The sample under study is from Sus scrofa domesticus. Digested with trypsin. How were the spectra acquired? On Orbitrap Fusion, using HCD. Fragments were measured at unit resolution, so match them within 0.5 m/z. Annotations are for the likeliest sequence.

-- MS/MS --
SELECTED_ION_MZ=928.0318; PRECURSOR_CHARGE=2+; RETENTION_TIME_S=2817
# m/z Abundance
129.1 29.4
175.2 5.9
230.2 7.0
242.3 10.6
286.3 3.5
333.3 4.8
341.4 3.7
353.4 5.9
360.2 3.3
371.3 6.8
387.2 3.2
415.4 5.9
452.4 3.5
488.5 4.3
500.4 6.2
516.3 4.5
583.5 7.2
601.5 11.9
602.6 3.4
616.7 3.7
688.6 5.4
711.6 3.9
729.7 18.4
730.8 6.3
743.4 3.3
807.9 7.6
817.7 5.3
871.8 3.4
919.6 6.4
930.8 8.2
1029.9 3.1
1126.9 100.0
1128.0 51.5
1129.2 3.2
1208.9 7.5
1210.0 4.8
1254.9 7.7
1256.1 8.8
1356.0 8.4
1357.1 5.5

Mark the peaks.
175.2: y(1) +R; 333.3: y(3) +SA; 688.6: y(6) +ELI; 817.7: y(7) +E; 930.8: y(8) +L; 1029.9: y(9) +V; 1126.9: y(10) +P; 1254.9: y(11) +K; 1356.0: y(12) +T; 807.9: y(14)^2 +EE; 871.8: y(15)^2 +K; 242.3: b(2) +LK; 371.3: b(3) +E; 500.4: b(4) +E; 601.5: b(5) +T; 729.7: b(6) +K; 353.4: b(3)-18; 583.5: b(5)-18; 711.6: b(6)-18; 602.6: b(5)+i; 730.8: b(6)+i; 1128.0: y(10)+i; 1357.1: y(12)+i

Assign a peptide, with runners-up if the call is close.
LKEETKPVLEELISAR (0.99)